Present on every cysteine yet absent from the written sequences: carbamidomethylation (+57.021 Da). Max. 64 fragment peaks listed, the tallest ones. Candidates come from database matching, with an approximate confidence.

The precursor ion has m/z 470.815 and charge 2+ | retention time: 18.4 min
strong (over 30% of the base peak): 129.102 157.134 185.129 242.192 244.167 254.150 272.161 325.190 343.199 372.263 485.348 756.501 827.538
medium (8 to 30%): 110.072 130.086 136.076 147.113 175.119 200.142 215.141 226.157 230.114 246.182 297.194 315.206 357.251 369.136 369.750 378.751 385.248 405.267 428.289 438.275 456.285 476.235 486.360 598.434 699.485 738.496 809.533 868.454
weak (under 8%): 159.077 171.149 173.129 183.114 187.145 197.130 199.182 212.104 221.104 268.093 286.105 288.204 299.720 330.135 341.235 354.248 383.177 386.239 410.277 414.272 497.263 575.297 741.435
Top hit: IAGTIIKPK
ID confidence: almost certain
Chemical formula: C44H81N11O11; Calculated mass: 939.6117 Da; Share of listed intensity explained: 79%; Backbone bonds with an ion: 8 of 8; Residues the ladder does not order: none
Peak labels: 129.102 y1-18, 130.086 y1-17, 147.113 y1, 157.134 a2, 159.077 int GT, 185.129 b2, 187.145 int TI-28, 197.130 int TI-18, 212.104 int AGT-18, 215.141 int TI, 226.157 y2-18, 230.114 int AGT, 244.167 y2, 254.150 int GTI-18, 272.161 int GTI, 299.720 y5^2, 315.206 a4, 325.190 b4-18, 341.235 y6-18^2, 343.199 b4, 369.750 y7-18^2, 372.263 y3, 378.751 y7^2, 385.248 int GTII, 405.267 y8-18^2, 414.272 y8^2, 428.289 a5, 438.275 b5-18, 456.285 b5, 485.348 y4, 598.434 y5, 699.485 y6, 738.496 y7-18, 756.501 y7, 809.533 y8-18, 827.538 y8

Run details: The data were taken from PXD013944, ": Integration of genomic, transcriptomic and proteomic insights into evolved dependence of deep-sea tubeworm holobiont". Sample conditions: organism: Paraescarpia echinospica with endosymbiont; material: trophosome; setting: deep-sea cold seep. Digestion enzyme: trypsin. Tandem mass spectra were obtained on LTQ Orbitrap.